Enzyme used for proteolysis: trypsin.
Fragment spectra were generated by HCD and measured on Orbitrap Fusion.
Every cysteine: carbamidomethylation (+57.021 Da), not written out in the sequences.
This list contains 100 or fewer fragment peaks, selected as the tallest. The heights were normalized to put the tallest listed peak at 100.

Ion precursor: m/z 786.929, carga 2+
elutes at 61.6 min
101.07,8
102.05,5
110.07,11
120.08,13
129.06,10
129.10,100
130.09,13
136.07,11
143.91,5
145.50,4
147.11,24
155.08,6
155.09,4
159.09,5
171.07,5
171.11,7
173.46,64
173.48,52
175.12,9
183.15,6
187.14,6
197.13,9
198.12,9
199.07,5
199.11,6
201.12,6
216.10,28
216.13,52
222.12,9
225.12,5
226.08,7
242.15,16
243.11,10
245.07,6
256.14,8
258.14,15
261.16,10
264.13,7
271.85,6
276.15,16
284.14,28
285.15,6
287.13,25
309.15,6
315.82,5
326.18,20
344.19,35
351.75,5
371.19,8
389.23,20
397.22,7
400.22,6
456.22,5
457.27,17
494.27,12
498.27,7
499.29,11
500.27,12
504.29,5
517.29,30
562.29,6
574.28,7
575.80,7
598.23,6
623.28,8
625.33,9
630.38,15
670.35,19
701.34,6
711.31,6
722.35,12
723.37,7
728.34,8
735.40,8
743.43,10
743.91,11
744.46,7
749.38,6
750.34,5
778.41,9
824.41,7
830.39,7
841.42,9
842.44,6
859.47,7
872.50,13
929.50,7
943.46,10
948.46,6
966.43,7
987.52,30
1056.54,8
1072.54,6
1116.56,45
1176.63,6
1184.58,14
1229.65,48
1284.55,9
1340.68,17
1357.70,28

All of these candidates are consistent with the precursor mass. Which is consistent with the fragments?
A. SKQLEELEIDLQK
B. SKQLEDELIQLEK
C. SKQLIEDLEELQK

B fits best.

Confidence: 99%
Matched peaks:
y1: 147.11
y2: 276.15
y3: 389.23
y4: 517.29
y5: 630.38
y7: 872.50
y8: 987.52
y8²⁺: 494.27
y9: 1116.56
y10: 1229.65
y11: 1357.70
b2: 216.13
b3: 344.19
b4: 457.27
b6: 701.34
b7: 830.39
b8: 943.46
b9: 1056.54
y1-H2O: 129.10
y1-NH3: 130.09
y2-H2O: 258.14
y4-H2O: 499.29
y4-NH3: 500.27
y11-NH3: 1340.68
y11-H2O²⁺: 670.35
b2-H2O: 198.12
b2-NH3: 199.11
b3-H2O: 326.18
precursor-NH3²⁺: 778.41
int(QL): 242.15
int(ED): 245.07
Imm-Q: 101.07
Imm-E: 102.05